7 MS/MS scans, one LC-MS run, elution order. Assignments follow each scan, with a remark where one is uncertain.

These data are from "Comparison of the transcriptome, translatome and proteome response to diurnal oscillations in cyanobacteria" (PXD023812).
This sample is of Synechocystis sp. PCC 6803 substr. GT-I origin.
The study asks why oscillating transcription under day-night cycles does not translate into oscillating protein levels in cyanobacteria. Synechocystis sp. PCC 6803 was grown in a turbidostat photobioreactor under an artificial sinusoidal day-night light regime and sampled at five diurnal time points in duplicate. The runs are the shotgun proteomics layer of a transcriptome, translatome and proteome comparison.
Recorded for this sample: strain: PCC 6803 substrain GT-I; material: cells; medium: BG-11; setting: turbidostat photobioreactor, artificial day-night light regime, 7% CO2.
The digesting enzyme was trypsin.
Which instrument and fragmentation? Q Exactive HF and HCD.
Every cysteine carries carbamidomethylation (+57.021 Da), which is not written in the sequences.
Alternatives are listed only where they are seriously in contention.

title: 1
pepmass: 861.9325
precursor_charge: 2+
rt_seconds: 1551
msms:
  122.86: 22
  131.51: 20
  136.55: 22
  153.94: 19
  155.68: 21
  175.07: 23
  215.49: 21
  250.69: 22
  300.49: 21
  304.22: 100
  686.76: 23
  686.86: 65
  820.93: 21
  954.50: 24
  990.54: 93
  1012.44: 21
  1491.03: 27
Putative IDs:
1. QM[+15.9949]IGATDPHAAAPGTIR [toss-up]
Labelled peaks:
- y10, 990.54

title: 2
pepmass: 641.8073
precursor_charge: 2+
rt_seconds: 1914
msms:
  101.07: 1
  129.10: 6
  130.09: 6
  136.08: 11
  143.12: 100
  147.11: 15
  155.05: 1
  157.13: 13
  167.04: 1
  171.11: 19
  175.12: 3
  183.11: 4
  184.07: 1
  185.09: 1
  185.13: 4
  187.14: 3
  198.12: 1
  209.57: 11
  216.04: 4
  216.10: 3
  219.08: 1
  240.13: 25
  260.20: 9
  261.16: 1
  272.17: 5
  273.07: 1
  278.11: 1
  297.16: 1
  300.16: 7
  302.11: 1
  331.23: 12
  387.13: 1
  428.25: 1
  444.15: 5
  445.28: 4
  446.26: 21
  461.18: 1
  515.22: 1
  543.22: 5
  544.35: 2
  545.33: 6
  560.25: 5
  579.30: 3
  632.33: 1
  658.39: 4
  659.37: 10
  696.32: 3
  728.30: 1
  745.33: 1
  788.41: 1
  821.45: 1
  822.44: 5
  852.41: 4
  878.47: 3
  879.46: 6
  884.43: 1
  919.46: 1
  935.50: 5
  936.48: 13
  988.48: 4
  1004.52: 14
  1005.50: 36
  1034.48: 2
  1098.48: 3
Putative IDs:
1. AIDMGVTTAEM[+15.9949]K [toss-up]
Labelled peaks:
- y1-H2O, 129.10
- y1-NH3, 130.09
- y1, 147.11
- a2, 157.13
- b2, 185.13
- b3, 300.16
- y6-CH4SO, 632.33
- y6, 696.32
- y8-CH4SO, 788.41
- y8, 852.41
- y10-CH4SO, 1034.48
- y10, 1098.48

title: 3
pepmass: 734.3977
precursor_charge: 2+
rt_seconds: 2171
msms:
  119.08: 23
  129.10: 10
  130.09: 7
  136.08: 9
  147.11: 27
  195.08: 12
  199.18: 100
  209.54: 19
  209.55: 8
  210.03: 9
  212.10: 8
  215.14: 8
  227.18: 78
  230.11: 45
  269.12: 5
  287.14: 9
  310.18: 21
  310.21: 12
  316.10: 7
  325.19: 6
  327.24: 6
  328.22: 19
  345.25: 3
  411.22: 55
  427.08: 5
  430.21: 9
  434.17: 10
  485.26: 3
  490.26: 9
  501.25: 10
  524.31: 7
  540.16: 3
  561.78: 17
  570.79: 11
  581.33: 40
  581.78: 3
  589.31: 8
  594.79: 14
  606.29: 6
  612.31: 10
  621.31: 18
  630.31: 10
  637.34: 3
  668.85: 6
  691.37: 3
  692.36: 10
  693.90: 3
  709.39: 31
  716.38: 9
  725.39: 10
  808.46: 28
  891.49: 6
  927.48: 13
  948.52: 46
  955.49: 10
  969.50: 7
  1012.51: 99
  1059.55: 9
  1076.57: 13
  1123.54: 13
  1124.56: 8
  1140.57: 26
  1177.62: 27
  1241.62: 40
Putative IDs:
1. LLTQGM[+15.9949]VQGITYK [near certain]
Labelled peaks:
- y1-H2O, 129.10
- y1-NH3, 130.09
- Imm-Y, 136.08
- y1, 147.11
- a2, 199.18
- internal-TQ-H2O, 212.10
- internal-LT, 215.14
- b2, 227.18
- internal-TQ, 230.11
- internal-TQG-H2O, 269.12
- internal-TQG, 287.14
- y2, 310.18
- b3-H2O, 310.21
- b3, 328.22
- y3, 411.22
- internal-TQGM[+15.9949], 434.17
- y4, 524.31
- y10-H2O++, 561.78
- y10++, 570.79
- y5, 581.33
- y11-CH4SO++, 589.31
- y11-H2O++, 612.31
- y11++, 621.31
- y12-H2O++, 668.85
- y6-H2O, 691.37
- y6-NH3, 692.36
- y6, 709.39
- precursor-H2O++, 725.39
- y7, 808.46
- y8-CH4SO, 891.49
- y9-CH4SO, 948.52
- y8, 955.49
- y9, 1012.51
- y10-CH4SO, 1076.57
- y10-NH3, 1123.54
- y10, 1140.57
- y11-CH4SO, 1177.62
- y11, 1241.62

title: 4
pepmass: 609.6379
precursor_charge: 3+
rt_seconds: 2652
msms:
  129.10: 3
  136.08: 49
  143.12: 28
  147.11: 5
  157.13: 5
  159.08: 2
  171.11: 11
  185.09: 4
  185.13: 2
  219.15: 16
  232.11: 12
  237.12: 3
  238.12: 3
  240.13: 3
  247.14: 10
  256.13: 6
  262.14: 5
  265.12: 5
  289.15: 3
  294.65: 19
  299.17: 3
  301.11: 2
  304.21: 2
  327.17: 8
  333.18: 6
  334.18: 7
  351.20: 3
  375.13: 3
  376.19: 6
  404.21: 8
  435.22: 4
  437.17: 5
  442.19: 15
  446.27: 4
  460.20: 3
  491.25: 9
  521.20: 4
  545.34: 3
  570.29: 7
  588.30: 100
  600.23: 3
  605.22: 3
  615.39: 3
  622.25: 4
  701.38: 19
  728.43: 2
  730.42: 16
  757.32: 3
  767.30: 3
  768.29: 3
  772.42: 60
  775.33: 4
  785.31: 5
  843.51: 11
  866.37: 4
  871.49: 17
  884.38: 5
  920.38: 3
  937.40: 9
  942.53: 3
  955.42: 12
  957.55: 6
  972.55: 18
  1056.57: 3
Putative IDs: none found
Seems to contain ions of: FVELGQVSAIR/2 at m/z 609.85, with b2 247.14, b3 376.19, y4 446.27, y5 545.34, y7 730.42, y8 843.51, y9 972.55

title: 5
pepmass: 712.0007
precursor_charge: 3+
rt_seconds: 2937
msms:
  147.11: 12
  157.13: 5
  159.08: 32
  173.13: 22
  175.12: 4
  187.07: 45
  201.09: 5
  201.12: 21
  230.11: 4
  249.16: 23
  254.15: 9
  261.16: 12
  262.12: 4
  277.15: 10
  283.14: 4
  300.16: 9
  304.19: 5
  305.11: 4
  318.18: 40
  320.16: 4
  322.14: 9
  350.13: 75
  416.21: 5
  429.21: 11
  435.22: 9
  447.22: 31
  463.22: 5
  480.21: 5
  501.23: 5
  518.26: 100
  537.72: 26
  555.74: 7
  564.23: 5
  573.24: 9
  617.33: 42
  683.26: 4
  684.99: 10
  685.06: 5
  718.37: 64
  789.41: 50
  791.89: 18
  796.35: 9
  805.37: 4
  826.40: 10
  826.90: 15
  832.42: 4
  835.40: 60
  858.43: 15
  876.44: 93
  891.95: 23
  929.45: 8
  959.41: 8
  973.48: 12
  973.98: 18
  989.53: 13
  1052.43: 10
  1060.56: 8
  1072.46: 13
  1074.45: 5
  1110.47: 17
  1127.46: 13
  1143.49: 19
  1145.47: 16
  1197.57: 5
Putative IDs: unknown

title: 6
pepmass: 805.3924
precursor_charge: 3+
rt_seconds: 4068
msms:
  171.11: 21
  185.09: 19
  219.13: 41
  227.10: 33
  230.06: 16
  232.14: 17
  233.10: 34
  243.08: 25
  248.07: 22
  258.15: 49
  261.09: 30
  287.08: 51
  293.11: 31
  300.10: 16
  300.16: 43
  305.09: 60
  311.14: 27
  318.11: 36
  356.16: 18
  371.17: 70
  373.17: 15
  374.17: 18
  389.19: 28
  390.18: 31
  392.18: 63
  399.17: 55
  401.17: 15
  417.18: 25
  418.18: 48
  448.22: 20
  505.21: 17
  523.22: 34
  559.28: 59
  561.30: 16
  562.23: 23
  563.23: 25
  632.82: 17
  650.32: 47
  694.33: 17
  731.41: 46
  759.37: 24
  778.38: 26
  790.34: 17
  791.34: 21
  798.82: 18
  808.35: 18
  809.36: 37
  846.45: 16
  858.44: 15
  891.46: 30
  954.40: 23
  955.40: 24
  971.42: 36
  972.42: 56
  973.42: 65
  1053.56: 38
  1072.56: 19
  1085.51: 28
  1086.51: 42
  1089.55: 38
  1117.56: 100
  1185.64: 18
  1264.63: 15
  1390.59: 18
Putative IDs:
1. ADLVTQMVYEFPELQGIM[+15.9949]GEK [very likely]
Labelled peaks:
- y2-H2O, 258.15
- b3, 300.16
- internal-EFP-H2O, 356.16
- internal-EFP, 374.17
- internal-VYE, 392.18
- y10++, 559.28
- y11++, 632.82
- y6, 650.32
- b7, 759.37
- y7, 778.38
- b8, 858.44
- y8, 891.46
- y10-CH4SO, 1053.56
- y10, 1117.56
- y11, 1264.63
Probable second peptide in the scan: EMGVYLDYICSGLS/2 at m/z 803.86, with y2 219.13, b2 261.09, b3 318.11, b4 417.18, y5 523.22, b7 808.35, b8 971.42

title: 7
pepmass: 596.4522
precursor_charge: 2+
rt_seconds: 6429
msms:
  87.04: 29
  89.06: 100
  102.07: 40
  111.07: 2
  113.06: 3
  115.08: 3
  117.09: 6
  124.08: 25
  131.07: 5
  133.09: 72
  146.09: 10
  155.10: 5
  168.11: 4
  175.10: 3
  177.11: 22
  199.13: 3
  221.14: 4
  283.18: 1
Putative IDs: no peptide assigned